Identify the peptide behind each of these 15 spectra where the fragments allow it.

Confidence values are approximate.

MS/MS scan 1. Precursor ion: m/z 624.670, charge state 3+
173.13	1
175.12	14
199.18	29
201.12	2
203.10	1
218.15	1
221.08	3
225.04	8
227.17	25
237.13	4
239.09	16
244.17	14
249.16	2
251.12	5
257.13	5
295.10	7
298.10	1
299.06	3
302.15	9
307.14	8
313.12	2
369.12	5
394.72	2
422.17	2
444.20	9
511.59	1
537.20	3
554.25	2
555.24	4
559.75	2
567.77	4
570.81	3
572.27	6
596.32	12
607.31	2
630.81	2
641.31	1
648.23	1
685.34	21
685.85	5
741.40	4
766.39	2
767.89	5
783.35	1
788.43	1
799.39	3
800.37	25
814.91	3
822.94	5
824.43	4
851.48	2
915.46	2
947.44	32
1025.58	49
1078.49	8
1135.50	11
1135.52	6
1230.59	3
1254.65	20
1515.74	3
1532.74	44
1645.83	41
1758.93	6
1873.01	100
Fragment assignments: [(1025.58, "y9"), (1532.74, "y13"), (1645.83, "y14"), (199.18, "a2"), (227.17, "b2"), (685.34, "y12(2+)"), (1254.65, "y11"), (175.12, "y1"), (1758.93, "y15"), (570.81, "y10(2+)"), (814.91, "y14-NH3(2+)"), (511.59, "y13(3+)")]
Peptide call: LLIYDNN(deam)KRPSGIPDR
Conf.: 0.98
Competing matches: none found
Elemental formula: C82H134N24O26 | Species: Homo sapiens | Neutral mass: 1870.988 Da

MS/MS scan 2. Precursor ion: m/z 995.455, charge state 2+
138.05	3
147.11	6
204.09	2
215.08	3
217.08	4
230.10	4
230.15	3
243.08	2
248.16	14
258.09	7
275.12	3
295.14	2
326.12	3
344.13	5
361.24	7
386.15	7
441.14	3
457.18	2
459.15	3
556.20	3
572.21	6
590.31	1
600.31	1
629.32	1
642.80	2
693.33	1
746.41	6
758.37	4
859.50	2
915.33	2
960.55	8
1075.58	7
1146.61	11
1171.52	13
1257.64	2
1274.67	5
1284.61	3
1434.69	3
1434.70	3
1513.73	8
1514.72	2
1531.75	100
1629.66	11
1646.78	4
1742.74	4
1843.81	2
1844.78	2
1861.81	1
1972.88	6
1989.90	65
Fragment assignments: [(1531.75, "y13"), (1989.90, "precursor"), (248.16, "y2"), (1629.66, "b14"), (1146.61, "y10"), (960.55, "y8"), (1513.73, "y13-H2O"), (258.09, "internal-PC(cam)"), (1075.58, "y9"), (386.15, "internal-PC(cam)Q"), (361.24, "y3"), (572.21, "internal-PC(cam)QAD"), (147.11, "y1"), (746.41, "y6"), (1274.67, "y11"), (344.13, "b3"), (1742.74, "b15"), (1646.78, "y14"), (217.08, "internal-TD"), (230.10, "internal-PC(cam)-CO"), (1434.70, "y12"), (441.14, "b4-H2O"), (215.08, "a2"), (326.12, "b3-H2O"), (230.15, "y2-H2O"), (556.20, "b5"), (459.15, "b4"), (915.33, "b8"), (457.18, "internal-PC(cam)QA"), (243.08, "b2"), (1257.64, "y11-NH3"), (1514.72, "y13-NH3"), (859.50, "y7"), (590.31, "y5")]
Peptide call: C(pyrocam)VTDPC(cam)QADTIRNDITK
Conf.: 0.75
Competing matches: none found
Neutral mass: 1988.895 Da

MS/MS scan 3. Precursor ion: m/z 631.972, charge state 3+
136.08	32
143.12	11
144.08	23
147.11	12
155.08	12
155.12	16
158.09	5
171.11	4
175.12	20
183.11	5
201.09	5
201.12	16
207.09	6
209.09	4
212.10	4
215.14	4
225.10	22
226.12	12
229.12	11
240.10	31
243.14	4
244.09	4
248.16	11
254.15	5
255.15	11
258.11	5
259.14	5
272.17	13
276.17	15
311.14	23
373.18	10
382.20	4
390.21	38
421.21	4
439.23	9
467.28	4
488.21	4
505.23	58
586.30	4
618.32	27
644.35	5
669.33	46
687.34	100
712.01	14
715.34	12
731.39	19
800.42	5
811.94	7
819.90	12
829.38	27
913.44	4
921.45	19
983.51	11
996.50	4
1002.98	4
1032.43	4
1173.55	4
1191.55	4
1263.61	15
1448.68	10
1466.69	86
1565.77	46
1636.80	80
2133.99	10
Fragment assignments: [(1466.69, "y13"), (1636.80, "y15"), (1565.77, "y14"), (669.33, "y12(2+)"), (240.10, "b2-H2O"), (311.14, "b3-H2O"), (175.12, "y1"), (731.39, "y6"), (1263.61, "y11-NH3"), (272.17, "y2"), (255.15, "y2-NH3"), (1448.68, "y13-H2O"), (644.35, "y5"), (158.09, "y1-NH3"), (258.11, "b2"), (1032.43, "b10-H2O"), (244.09, "internal-EGG")]
Peptide call: EQAVEGGEVELSC(cam)LVPR plus a sodium ion in place of a proton (+21.982 Da), site not determined
Conf.: 0.90
Competing matches: none found
Species: Homo sapiens | Neutral mass: 1892.894 Da

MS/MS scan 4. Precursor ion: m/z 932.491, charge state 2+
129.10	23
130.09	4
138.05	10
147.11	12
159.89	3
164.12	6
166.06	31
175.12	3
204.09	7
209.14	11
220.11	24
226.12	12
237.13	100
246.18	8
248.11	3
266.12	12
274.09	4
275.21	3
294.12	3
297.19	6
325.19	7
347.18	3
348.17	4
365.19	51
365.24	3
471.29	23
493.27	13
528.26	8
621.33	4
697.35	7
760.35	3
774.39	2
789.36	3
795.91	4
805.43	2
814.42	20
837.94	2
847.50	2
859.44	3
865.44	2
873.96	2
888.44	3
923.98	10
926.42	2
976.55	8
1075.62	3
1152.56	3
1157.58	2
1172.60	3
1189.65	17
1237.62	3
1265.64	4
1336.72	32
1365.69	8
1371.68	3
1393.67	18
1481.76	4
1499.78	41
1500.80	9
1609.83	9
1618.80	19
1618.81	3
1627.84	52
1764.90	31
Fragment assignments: [(237.13, "b2"), (1627.84, "y14"), (365.19, "b3"), (1499.78, "y13"), (1336.72, "y12"), (1764.90, "y15"), (471.29, "y5"), (129.10, "y1-H2O"), (814.42, "y14(2+)"), (1618.80, "b14"), (1393.67, "b11"), (1189.65, "y11"), (266.12, "internal-HQ"), (226.12, "internal-QP"), (147.11, "y1"), (209.14, "a2"), (923.98, "precursor-NH3(2+)"), (1609.83, "y14-H2O"), (1365.69, "a11"), (976.55, "y9"), (528.26, "b4"), (246.18, "y2"), (697.35, "b11(2+)"), (325.19, "internal-PGAV"), (348.17, "b3-NH3"), (130.09, "y1-NH3"), (1481.76, "y13-H2O"), (1265.64, "b10"), (888.44, "b7"), (1152.56, "b9"), (789.36, "b6"), (347.18, "b3-H2O"), (1075.62, "y10"), (859.44, "b15(2+)"), (774.39, "b13(2+)"), (873.96, "y15-H2O(2+)"), (805.43, "y14-H2O(2+)")]
Peptide call: VHQYFNVELIQPGAVK with a sodium ion in place of a proton (+21.982 Da) (unlocalised)
Conf.: 0.90
Competing matches: none found
Species: Homo sapiens | Neutral mass: 1862.967 Da

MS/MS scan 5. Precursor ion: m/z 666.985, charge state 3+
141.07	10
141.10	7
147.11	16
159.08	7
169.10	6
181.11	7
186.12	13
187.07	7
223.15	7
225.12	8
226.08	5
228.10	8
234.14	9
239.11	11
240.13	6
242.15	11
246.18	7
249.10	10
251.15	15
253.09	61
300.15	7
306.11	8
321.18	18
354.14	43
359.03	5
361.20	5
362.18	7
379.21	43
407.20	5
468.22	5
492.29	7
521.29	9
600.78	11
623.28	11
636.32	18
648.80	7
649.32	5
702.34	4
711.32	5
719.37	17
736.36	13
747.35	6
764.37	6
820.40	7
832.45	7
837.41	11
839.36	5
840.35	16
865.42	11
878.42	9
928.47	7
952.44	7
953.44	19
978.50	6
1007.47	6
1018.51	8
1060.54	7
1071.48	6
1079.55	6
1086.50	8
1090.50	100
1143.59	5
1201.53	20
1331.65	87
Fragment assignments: no ion series assigned
Peptide call: unknown
Neutral mass: 1997.933 Da

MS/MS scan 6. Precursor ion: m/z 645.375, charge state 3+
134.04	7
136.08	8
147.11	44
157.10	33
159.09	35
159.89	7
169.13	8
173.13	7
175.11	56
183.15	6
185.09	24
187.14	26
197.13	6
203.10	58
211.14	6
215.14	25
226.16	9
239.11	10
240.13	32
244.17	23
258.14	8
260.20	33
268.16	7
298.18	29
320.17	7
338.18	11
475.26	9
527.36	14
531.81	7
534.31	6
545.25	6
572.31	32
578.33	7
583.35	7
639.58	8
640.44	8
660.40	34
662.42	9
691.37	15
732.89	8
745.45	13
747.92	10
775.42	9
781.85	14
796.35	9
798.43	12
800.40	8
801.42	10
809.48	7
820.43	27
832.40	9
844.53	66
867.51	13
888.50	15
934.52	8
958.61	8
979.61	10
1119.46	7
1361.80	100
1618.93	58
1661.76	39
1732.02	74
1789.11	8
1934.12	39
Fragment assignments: no ion series assigned
Peptide call: no confident match
Neutral mass: 1933.103 Da

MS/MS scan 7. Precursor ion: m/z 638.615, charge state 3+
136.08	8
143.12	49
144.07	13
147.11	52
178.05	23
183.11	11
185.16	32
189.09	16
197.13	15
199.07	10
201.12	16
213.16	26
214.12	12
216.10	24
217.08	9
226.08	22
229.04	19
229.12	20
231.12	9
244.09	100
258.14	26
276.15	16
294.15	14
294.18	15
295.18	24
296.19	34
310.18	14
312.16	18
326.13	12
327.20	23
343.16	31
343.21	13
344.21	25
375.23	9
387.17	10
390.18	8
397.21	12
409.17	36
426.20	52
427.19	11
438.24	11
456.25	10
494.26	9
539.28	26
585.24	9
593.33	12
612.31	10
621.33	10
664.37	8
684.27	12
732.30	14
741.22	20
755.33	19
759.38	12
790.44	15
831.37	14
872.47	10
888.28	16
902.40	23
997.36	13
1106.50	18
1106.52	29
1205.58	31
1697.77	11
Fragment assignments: [(147.11, "y1"), (741.22, "b6"), (189.09, "a2"), (888.28, "b7"), (790.44, "y7"), (1697.77, "y14"), (872.47, "y8-NH3"), (199.07, "b2-H2O"), (217.08, "b2")]
Peptide call: DTEEEDFHVDQVTTVK, carrying a sodium ion in place of a proton (+21.982 Da) at an undetermined site
Conf.: 0.30
Competing matches: none found
Neutral mass: 1912.823 Da

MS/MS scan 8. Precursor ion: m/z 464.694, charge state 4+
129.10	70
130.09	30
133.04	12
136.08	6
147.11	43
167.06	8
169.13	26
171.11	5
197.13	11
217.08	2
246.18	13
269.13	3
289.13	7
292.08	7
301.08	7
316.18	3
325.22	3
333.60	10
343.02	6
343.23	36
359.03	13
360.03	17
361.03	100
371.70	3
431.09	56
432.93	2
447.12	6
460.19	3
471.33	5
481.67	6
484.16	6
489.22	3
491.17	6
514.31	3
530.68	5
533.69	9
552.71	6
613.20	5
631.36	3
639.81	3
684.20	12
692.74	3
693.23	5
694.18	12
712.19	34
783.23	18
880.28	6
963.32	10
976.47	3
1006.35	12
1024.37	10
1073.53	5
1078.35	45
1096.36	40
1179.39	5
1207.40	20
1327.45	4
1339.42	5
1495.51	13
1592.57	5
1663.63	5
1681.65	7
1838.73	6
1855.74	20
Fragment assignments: [(129.10, "y1-H2O"), (1078.35, "b10-H2O"), (147.11, "y1"), (1096.36, "b10"), (343.23, "y3"), (712.19, "b6"), (130.09, "y1-NH3"), (169.13, "internal-PV-CO"), (1207.40, "b11-H2O"), (783.23, "b7"), (1495.51, "b13-H2O"), (246.18, "y2"), (684.20, "a6"), (133.04, "immonium C(cam)"), (694.18, "b6-H2O"), (197.13, "internal-PV"), (963.32, "b9-H2O"), (289.13, "internal-C(cam)K"), (880.28, "b8"), (471.33, "y4"), (1592.57, "b14-H2O"), (1073.53, "y9"), (976.47, "y8"), (316.18, "y5(2+)"), (631.36, "y5"), (325.22, "y3-H2O"), (371.70, "y6-H2O(2+)"), (460.19, "precursor-H2O(4+)"), (217.08, "internal-TD")]
Peptide call: EGTC(cam)PEAPTDEC(cam)KPVK plus a calcium ion in place of two protons (+37.947 Da), site not determined
Conf.: 0.90
Competing matches: none found
Species: Homo sapiens | Neutral mass: 1854.747 Da

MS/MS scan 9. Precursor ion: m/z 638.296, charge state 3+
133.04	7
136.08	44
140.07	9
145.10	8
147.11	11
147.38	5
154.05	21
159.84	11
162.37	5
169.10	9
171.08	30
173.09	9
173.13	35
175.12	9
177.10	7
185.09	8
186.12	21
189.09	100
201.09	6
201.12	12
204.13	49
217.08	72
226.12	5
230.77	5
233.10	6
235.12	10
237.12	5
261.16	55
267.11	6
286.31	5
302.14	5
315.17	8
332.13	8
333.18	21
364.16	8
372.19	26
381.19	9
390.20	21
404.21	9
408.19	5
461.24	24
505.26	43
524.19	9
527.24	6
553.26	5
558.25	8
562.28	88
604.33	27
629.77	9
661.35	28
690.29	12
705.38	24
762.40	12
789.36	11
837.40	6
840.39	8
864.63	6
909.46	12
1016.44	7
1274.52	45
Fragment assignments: [(189.09, "a2"), (217.08, "b2"), (204.13, "y2"), (505.26, "y5"), (604.33, "y6"), (705.38, "y7"), (186.12, "y2-H2O"), (333.18, "y3"), (909.46, "y9"), (147.11, "y1"), (404.21, "y4"), (558.25, "internal-K(cam)ENE"), (315.17, "y3-H2O"), (840.39, "y15-NH3(2+)")]
Peptide call: SEETK(cam)ENEGFTVTAEGK
Conf.: 0.30
Competing matches: SEETKENE(cam)GFTVTAEGK (0.15); SEETKE(cam)NEGFTVTAEGK (0.10); SEE(cam)TKENEGFTVTAEGK (0.10)
Neutral mass: 1911.866 Da

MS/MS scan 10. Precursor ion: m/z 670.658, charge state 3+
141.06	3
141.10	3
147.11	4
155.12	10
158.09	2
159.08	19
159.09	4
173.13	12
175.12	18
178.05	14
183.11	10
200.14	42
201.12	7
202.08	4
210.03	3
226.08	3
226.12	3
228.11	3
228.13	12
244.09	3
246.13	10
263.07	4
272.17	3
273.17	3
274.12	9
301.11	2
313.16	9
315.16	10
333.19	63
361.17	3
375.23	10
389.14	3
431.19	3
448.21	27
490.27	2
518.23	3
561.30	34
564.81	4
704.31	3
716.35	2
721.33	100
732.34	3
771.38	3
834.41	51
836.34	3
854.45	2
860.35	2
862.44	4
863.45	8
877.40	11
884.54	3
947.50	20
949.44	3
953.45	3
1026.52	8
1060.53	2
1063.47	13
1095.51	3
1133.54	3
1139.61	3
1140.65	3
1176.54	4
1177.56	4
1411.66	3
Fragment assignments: [(721.33, "y6"), (333.19, "y3"), (834.41, "y7"), (200.14, "a2"), (561.30, "y5"), (448.21, "y4"), (947.50, "y8"), (159.08, "internal-GT"), (175.12, "y1"), (1063.47, "b8"), (228.13, "b2"), (877.40, "b7"), (246.13, "internal-LC(cam)-CO"), (274.12, "internal-LC(cam)"), (1176.54, "b9"), (1411.66, "y11"), (361.17, "y6(2+)"), (244.09, "internal-NE"), (141.06, "internal-GT-H2O"), (431.19, "y4-NH3"), (226.08, "internal-NE-H2O"), (158.09, "y1-NH3")]
Peptide call: NLNEKDYE(cam)LLC(cam)LDGTR
Conf.: 0.75
Competing matches: none found
Neutral mass: 2008.952 Da

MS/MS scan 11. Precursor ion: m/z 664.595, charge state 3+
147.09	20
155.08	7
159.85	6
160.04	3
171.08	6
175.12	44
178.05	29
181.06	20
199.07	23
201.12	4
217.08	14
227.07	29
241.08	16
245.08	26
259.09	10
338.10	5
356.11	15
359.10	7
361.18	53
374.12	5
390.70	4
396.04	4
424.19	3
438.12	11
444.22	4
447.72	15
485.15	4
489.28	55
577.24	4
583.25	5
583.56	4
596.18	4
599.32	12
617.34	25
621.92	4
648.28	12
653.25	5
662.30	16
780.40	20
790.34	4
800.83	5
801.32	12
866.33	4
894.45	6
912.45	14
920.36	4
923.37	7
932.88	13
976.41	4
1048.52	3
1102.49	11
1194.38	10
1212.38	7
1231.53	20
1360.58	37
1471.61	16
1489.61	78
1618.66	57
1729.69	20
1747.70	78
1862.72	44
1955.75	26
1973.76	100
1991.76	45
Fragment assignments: [(1489.61, "y12"), (1747.70, "y14"), (1618.66, "y13"), (489.28, "y4"), (361.18, "y3"), (1991.76, "precursor"), (1862.72, "y15"), (175.12, "y1"), (1360.58, "y11"), (227.07, "b2-H2O"), (245.08, "b2"), (617.34, "y5"), (780.40, "y6"), (1729.69, "y14-H2O"), (1231.53, "y10"), (1471.61, "y12-H2O"), (241.08, "internal-EE-H2O"), (356.11, "b3-H2O"), (447.72, "y7(2+)"), (217.08, "a2"), (801.32, "y13-NH3(2+)"), (1102.49, "y9"), (259.09, "internal-EE"), (1194.38, "b10-H2O"), (1212.38, "b10"), (894.45, "y7"), (374.12, "b3"), (800.83, "y13-H2O(2+)"), (338.10, "internal-EGE(na)"), (485.15, "b4-H2O"), (390.70, "y6(2+)")]
Peptide call: EDEEEEEGENYQKGER and a sodium ion in place of a proton (+21.982 Da), position not fixed by the fragments
Conf.: 0.90
Competing matches: none found
Species: Homo sapiens | Neutral mass: 1990.763 Da

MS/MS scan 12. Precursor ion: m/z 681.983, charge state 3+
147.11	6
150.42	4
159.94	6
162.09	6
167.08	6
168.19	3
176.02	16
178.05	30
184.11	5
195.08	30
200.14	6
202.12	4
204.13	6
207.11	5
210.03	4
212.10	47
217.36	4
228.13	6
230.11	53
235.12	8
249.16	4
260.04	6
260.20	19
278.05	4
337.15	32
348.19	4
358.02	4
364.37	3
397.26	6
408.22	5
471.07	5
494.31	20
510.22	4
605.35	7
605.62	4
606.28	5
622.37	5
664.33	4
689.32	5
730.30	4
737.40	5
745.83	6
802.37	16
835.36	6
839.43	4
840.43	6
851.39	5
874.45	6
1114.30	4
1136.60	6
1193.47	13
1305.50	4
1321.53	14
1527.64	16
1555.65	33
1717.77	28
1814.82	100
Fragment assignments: [(1814.82, "y15"), (230.11, "b2"), (212.10, "b2-H2O"), (1717.77, "y14"), (494.31, "y4"), (260.20, "y2"), (802.37, "y13(2+)"), (235.12, "internal-PH"), (605.35, "y5-NH3"), (200.14, "internal-NL-CO"), (397.26, "y3"), (745.83, "y12(2+)"), (228.13, "internal-NL"), (874.45, "y7"), (147.11, "y1"), (737.40, "y6"), (622.37, "y5"), (605.62, "y15(3+)"), (202.12, "a2")]
Peptide call: TQPNLDN(-nh3)C(cam)PFHDQPHLK
Conf.: 0.70
Competing matches: none found
Neutral mass: 2042.927 Da

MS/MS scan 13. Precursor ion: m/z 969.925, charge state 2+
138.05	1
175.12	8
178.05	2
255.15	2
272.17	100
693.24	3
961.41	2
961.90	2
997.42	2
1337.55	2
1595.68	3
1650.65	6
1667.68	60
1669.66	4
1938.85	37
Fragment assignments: [(272.17, "y2"), (1667.68, "b15"), (1938.85, "precursor"), (175.12, "y1"), (1650.65, "b15-NH3"), (693.24, "b6"), (961.41, "precursor-NH3(2+)"), (255.15, "y2-NH3")]
Peptide call: NSEPQDEGELFQGVDPR plus a sodium ion in place of a proton (+21.982 Da), site not determined
Conf.: 0.40
Competing matches: none found
Neutral mass: 1937.835 Da

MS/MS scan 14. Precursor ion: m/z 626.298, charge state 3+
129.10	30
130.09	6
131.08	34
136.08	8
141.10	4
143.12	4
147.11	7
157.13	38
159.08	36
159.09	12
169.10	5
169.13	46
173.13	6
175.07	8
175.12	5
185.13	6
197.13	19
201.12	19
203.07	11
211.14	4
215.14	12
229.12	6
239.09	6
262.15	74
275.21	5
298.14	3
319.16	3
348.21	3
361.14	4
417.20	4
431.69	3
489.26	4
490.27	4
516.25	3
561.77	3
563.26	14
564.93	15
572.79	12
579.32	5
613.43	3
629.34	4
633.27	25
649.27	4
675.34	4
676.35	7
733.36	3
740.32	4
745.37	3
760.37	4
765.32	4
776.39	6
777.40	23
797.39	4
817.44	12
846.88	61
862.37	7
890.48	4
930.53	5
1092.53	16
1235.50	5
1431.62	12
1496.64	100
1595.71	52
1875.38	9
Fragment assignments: [(1496.64, "y13"), (262.15, "y2"), (846.88, "y15(2+)"), (1595.71, "y14"), (169.13, "internal-PV-CO"), (157.13, "a2"), (197.13, "internal-PV"), (564.93, "y15(3+)"), (563.26, "y4"), (159.09, "immonium W"), (203.07, "internal-SD"), (175.07, "internal-SD-CO"), (862.37, "y7"), (185.13, "b2"), (169.10, "internal-AP"), (175.12, "y1"), (765.32, "y6"), (141.10, "internal-AP-CO"), (211.14, "internal-IP"), (649.27, "y11(2+)"), (431.69, "y7(2+)")]
Peptide call: AIPVAQDLNAPSDWDSR with a sodium ion in place of a proton (+21.982 Da); the site is not settled
Conf.: 0.90
Competing matches: none found
Species: Homo sapiens | Neutral mass: 1875.872 Da

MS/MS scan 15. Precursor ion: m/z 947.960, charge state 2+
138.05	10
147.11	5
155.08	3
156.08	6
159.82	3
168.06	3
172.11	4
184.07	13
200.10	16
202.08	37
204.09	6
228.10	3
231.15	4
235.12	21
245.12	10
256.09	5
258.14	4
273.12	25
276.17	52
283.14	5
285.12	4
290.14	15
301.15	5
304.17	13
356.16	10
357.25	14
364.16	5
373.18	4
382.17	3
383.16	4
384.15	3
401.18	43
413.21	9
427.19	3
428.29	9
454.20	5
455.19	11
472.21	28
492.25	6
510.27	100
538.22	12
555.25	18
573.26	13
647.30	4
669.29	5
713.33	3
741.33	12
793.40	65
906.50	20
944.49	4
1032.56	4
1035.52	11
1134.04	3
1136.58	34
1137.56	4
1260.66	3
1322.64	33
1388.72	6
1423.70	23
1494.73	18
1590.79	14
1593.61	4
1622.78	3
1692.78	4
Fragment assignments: [(510.27, "y4"), (793.40, "y6"), (401.18, "b4"), (202.08, "b2"), (1136.58, "y9"), (1322.64, "y10"), (472.21, "b5"), (273.12, "b3"), (1423.70, "y11"), (235.12, "internal-PH"), (555.25, "b6-H2O"), (1494.73, "y12"), (200.10, "internal-AQ"), (184.07, "b2-H2O"), (573.26, "b6"), (741.33, "b7-H2O"), (455.19, "b5-NH3"), (1035.52, "y8"), (245.12, "a3"), (413.21, "y3"), (492.25, "y4-H2O"), (283.14, "internal-QAT-H2O"), (364.16, "internal-PHE"), (454.20, "b5-H2O"), (301.15, "internal-QAT"), (147.11, "y1"), (172.11, "internal-AQ-CO"), (647.30, "internal-PWPHE"), (258.14, "y2-H2O"), (373.18, "a4"), (383.16, "b4-H2O"), (1622.78, "y13"), (384.15, "b4-NH3")]
Peptide call: (cam)-SGAQATWTELPWPHEK
Conf.: 0.70
Competing matches: none found
Neutral mass: 1893.905 Da

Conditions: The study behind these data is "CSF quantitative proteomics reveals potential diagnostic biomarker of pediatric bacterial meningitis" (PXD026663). The biological source of the sample is Homo sapiens. Proteins were digested with trypsin. Mass spectrometer used: Q Exactive. Fragment m/z values are singly charged equivalents where a charge could be assigned, and as recorded otherwise.